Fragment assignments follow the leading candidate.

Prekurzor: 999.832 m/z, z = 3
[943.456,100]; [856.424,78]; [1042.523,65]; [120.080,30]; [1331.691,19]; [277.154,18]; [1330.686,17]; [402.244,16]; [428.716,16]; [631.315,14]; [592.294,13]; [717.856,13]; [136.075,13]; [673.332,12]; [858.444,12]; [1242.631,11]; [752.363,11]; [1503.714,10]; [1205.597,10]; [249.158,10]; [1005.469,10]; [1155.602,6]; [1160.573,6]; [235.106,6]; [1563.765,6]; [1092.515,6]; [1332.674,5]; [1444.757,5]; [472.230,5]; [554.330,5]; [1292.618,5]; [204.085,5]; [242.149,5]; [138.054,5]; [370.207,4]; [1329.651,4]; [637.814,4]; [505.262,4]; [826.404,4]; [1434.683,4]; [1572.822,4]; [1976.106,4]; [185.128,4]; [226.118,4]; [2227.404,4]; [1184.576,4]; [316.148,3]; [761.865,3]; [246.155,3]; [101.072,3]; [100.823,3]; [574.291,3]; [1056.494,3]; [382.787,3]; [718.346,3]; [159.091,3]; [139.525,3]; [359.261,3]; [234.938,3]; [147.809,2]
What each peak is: imm Q at 101.072 | imm F at 120.080 | imm Y at 136.075 | internal PQ at 226.118 | internal SF at 235.106 | y_2 at 246.155 | a_2 at 249.158 | b_2 at 277.154 | internal IDS at 316.148 | y_4 at 402.244 | y_9(2+) at 428.716 | y_10(2+) at 472.230 | b_4 at 505.262 | y_6 at 574.291 | b_5 at 592.294 | y_7 at 631.315 | y_9 at 856.424 | y_10 at 943.456 | b_9 at 1005.469 | y_11 at 1042.523 | b_10 at 1092.515 | y_12 at 1155.602 | b_11 at 1205.597 | y_13 at 1242.631 | b_12 at 1292.618 | y_14 at 1329.651 | b_14 at 1434.683 | b_15-H2O at 1503.714 | y_16 at 1563.765
Interpretation: IYIDSPTNTSISAASFSSLVSPQGGDGVAR - very high
Molecular formula: C129H205N35O47 | Explained intensity: 73%

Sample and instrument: Source species: Homo sapiens. Sample conditions: fraction: 04. Digested with trypsin. Precursors were fragmented using HCD.